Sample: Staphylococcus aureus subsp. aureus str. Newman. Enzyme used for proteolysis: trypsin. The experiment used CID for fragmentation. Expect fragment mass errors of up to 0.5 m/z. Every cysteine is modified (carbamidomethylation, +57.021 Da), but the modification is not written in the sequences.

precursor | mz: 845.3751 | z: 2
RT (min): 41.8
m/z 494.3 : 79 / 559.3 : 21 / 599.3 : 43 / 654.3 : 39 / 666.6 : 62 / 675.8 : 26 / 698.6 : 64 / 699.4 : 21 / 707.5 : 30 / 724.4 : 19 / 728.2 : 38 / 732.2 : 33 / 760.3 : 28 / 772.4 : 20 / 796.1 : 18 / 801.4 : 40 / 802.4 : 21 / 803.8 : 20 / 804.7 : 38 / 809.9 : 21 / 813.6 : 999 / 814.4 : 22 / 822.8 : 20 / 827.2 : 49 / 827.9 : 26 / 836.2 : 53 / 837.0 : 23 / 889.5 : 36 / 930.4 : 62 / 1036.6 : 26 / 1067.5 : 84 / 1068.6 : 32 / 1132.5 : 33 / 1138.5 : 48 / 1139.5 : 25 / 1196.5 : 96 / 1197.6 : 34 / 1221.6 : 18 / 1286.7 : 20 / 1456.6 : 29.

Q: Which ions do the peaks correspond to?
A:
y4 494.3
y5 654.3
y6 801.4
y7 930.4
y8 1067.5
y9 1138.5
y11(2+) 707.5
b6 760.3
b7 889.5
b8 1036.6
b9 1196.5
b11 1456.6
y6 iso1 802.4
y8 iso1 1068.6
y9 iso1 1139.5
b9 iso1 1197.6

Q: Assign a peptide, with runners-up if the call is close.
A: YLQM(+15.99)AHEFCPYSK (90%); alternatively YLQMSHEFCPYSK (5%)
More than one peptide fits the precursor and some of the fragments.

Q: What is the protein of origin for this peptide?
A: Organic hydroperoxide resistance protein-like (SAV0828, Q99VH8), residues 112 to 124.

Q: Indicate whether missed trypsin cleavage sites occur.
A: The peptide contains none.